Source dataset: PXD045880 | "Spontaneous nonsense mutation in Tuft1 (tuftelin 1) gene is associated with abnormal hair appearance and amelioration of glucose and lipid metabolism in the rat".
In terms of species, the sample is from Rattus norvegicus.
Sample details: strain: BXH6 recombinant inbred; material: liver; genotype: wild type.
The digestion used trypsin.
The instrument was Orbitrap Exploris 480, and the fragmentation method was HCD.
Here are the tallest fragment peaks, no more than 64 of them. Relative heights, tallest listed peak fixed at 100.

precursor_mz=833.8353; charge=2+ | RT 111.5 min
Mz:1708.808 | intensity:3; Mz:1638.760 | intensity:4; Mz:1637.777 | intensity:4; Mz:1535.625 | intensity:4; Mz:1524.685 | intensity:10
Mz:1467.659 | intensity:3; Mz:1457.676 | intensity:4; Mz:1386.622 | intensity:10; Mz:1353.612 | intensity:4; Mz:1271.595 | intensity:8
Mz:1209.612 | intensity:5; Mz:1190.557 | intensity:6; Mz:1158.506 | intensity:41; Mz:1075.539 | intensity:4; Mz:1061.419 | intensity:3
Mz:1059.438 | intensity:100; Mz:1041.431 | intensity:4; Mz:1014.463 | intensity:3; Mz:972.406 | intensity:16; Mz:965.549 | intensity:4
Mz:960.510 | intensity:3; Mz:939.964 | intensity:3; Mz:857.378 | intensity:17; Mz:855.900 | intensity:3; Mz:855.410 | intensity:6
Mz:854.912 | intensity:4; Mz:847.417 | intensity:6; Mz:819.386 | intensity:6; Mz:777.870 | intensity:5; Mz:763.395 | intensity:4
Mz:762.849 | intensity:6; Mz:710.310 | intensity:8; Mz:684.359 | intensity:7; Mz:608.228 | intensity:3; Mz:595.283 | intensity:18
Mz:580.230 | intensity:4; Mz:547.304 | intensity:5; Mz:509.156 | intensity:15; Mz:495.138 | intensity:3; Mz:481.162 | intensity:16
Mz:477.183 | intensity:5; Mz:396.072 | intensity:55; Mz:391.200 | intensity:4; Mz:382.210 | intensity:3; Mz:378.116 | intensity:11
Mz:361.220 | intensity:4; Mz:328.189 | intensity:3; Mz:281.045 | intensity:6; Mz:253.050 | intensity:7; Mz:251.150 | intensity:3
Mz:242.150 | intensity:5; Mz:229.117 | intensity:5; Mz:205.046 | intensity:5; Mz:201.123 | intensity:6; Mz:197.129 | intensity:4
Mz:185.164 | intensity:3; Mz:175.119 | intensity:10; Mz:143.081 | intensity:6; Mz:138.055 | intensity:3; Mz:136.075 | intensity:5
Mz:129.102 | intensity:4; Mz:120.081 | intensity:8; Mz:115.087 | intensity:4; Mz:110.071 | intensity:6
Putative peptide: MC[+45.9877]DLVSDFDGFSER
Match confidence: secure
Formula: C69H103N17O25S3
Theoretical neutral mass: 1665.6473 Da
Error: +5.2 ppm
Share of listed intensity explained: 68%
Bond coverage: 10 of 13
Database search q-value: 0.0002
Order taken from the database: G10-E13
Peak identities: y1 +R (175.119) | y5 (595.283) | y6 +D (710.310) | y7 +F (857.378) | y8 +D (972.406) | y9 +S (1059.438) | y10 +V (1158.506) | y11 +L (1271.595) | y12 +D (1386.622) | y13 +C[+45.9877] (1535.625) | b2 +MC[+45.9877] (281.045) | b3 +D (396.072) | b4 +L (509.156) | b5 +V (608.228) | y9-H2O (1041.431) | a2 (253.050) | a4 (481.162) | a5 (580.230) | int DL-CO (201.123) | int DL (229.117) | int DLV (328.189) | int C[+45.9877]DL (378.116) | int C[+45.9877]DLV (477.183) | immonium F (120.081)